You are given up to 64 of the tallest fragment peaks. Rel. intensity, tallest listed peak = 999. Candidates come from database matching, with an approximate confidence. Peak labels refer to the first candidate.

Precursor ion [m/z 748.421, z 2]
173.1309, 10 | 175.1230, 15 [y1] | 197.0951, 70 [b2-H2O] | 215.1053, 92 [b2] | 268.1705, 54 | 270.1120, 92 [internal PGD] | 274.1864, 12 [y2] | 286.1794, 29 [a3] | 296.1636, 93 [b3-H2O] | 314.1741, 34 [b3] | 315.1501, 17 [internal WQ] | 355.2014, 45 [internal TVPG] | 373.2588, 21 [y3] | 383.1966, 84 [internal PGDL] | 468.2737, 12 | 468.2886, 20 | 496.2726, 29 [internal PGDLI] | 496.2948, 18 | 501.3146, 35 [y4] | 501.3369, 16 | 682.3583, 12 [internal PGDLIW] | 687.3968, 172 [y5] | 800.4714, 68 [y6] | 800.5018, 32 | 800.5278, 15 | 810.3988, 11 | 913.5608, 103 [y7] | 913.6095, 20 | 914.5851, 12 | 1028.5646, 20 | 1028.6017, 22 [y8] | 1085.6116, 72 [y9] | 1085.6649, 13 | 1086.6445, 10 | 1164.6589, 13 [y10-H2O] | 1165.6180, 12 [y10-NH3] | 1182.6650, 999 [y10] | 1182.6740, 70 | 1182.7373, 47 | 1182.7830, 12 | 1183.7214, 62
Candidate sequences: {"[Acetyl]-ATVPGDLIWQVVR": "99%"}
Modified residues: acetylation on the N-terminus
Elemental formula: C69H110N18O19
Calculated mass: 1494.8195 Da
Intensity explained: 83%
Precursor neutral mass: 1494.827 Da

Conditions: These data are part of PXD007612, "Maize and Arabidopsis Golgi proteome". Species listed for the study: Arabidopsis thaliana and Zea mays. The study compares the proteomes of ER and Golgi membranes isolated by flotation centrifugation from etiolated maize coleoptiles and young Arabidopsis leaves, focusing on cell wall synthesis enzymes. Maize Golgi membranes were further separated by free-flow electrophoresis into fractions to examine how the proteins are distributed across them. Peptides were generated by digestion with trypsin. The instrument was TripleTOF 5600.